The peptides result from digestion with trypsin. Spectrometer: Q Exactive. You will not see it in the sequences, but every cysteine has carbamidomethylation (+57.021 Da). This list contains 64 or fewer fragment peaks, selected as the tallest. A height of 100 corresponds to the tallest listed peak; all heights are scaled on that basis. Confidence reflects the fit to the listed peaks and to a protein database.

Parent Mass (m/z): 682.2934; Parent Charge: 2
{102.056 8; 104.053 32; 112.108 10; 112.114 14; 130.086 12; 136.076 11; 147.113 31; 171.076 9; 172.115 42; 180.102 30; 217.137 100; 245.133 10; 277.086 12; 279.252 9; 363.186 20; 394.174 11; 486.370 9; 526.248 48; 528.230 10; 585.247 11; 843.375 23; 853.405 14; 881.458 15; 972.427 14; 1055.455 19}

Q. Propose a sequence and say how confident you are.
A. MLM(+15.99)ESTEYTDK
Chance of being right: 95%

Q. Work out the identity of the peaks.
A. 147.113: y1+; 363.186: y3+; 526.248: y4+; 843.375: y7+; 972.427: y8+; 245.133: b2+; 130.086: y1-NH3+; 1055.455: y9-CH4SO+; 217.137: a2+; 277.086: int(M(+15.99)E); 102.056: immonium E; 104.053: immonium M; 136.076: immonium Y

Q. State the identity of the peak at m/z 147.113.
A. The signal at m/z 147.113 is annotated y1+: the last residue (K), charge 1+.

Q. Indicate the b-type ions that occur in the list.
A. b2.

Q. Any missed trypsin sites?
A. There are none.

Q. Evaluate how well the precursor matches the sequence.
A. Theoretical m/z = 682.2914, thus error = +2.9 ppm.